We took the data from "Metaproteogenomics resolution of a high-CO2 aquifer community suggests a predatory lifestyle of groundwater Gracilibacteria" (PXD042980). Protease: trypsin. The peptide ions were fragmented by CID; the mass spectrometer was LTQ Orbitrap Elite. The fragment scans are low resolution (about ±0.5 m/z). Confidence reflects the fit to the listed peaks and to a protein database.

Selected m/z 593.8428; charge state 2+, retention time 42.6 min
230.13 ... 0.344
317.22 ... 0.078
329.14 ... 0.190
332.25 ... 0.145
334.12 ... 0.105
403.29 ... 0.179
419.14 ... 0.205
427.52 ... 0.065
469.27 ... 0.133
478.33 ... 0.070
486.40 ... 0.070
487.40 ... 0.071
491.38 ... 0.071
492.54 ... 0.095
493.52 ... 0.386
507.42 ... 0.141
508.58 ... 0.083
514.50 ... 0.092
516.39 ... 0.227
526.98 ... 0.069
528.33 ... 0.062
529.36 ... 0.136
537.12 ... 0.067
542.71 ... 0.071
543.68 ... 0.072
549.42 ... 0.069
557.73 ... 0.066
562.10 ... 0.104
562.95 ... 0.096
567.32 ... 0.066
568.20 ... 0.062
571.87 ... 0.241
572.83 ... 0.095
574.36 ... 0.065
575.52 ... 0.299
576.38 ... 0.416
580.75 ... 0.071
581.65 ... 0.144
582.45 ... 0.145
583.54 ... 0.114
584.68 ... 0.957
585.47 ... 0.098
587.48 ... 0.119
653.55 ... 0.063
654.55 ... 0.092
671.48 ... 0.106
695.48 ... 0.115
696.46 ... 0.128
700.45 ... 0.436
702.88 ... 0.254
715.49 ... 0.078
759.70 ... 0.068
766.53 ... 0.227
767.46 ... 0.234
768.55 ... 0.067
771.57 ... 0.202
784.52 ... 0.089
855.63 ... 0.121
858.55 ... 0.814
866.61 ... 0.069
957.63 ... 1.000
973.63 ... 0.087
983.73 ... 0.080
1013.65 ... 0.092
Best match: TQVSAIALAGAGK, 99%
Elemental formula: C51H91N15O17
Calculated mass: 1185.6717 Da
Mass error: -0.6 ppm
Intensity explained: 55%
Backbone bonds with an ion: 9 of 12
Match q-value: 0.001
Precursor neutral mass: 1185.671 Da
Annotated peaks:
230.13 ... 0.344 b2
317.22 ... 0.078 ?
329.14 ... 0.190 b3
332.25 ... 0.145 y4
334.12 ... 0.105 ?
403.29 ... 0.179 y5
419.14 ... 0.205 ?
427.52 ... 0.065 ?
469.27 ... 0.133 b5-18
478.33 ... 0.070 ?
486.40 ... 0.070 ?
487.40 ... 0.071 b5
491.38 ... 0.071 ?
492.54 ... 0.095 ?
493.52 ... 0.386 ?
507.42 ... 0.141 ?
508.58 ... 0.083 ?
514.50 ... 0.092 ?
516.39 ... 0.227 y6
526.98 ... 0.069 ?
528.33 ... 0.062 ?
529.36 ... 0.136 ?
537.12 ... 0.067 ?
542.71 ... 0.071 ?
543.68 ... 0.072 ?
549.42 ... 0.069 ?
557.73 ... 0.066 ?
562.10 ... 0.104 ?
562.95 ... 0.096 ?
567.32 ... 0.066 ?
568.20 ... 0.062 ?
571.87 ... 0.241 ?
572.83 ... 0.095 ?
574.36 ... 0.065 ?
575.52 ... 0.299 ?
576.38 ... 0.416 ?
580.75 ... 0.071 ?
581.65 ... 0.144 ?
582.45 ... 0.145 b6-18
583.54 ... 0.114 ?
584.68 ... 0.957 precursor-18^2+
585.47 ... 0.098 ?
587.48 ... 0.119 y7
653.55 ... 0.063 b7-18
654.55 ... 0.092 ?
671.48 ... 0.106 b7
695.48 ... 0.115 ?
696.46 ... 0.128 ?
700.45 ... 0.436 y8
702.88 ... 0.254 ?
715.49 ... 0.078 ?
759.70 ... 0.068 ?
766.53 ... 0.227 b8-18
767.46 ... 0.234 b8-17
768.55 ... 0.067 b8-17 M+1
771.57 ... 0.202 y9
784.52 ... 0.089 b8
855.63 ... 0.121 b9
858.55 ... 0.814 y10
866.61 ... 0.069 ?
957.63 ... 1.000 y11
973.63 ... 0.087 ?
983.73 ... 0.080 b11
1013.65 ... 0.092 ?